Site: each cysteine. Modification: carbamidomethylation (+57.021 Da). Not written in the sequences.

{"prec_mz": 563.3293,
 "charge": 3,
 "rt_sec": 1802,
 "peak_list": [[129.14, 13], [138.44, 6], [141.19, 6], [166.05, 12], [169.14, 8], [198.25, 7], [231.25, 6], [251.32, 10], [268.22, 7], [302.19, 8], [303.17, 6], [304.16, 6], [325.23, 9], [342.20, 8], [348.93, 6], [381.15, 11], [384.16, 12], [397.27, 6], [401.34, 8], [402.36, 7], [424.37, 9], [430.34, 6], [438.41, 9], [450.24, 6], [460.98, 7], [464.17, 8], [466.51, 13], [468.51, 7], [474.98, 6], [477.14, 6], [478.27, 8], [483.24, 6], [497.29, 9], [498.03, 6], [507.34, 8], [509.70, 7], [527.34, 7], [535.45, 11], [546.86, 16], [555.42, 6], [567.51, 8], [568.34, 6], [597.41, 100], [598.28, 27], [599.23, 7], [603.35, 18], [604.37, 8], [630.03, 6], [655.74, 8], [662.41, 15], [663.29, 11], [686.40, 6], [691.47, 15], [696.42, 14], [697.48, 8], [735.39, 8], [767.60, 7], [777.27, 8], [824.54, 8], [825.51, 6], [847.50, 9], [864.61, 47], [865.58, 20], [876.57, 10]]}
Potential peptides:
1. KPVLEEKPAVPVPER	99%
Modified residues: none
Elemental formula: C77H130N20O22
Error: -0.5 ppm
Explained intensity: 41%
Bond coverage: 8 of 14
Source protein: Titin (TTN, Q8WZ42)
Residues: 11708-11722
Precursor neutral mass: 1686.966 Da
Residues whose order the peaks leave open: K1-V3, E6-K7, A9-V10, P11-V12, E14-R15
Fragment ions:
- a2, 198.25
- y2, 304.16
- b3, 325.23
- y7++ or y3-NH3, 384.16
- y3, 401.34
- b4, 438.41
- b5, 567.51
- y5, 597.41
- y5 iso1, 598.28
- y6 or b6, 696.42
- y7, 767.60
- b7, 824.54
- y8-NH3, 847.50
- y8, 864.61
- y8 iso1, 865.58

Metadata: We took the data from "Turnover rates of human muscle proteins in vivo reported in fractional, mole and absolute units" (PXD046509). The sample analysed here came from Homo sapiens. Sample conditions: material: vastus lateralis muscle; clinical group: healthy, physically active; treatment: daily deuterium oxide (D2O) intake; time: day 8 of D2O intake. Protease: trypsin. Instrument and fragmentation method: Q Exactive HF, HCD. Expect fragment mass errors of up to 0.5 m/z.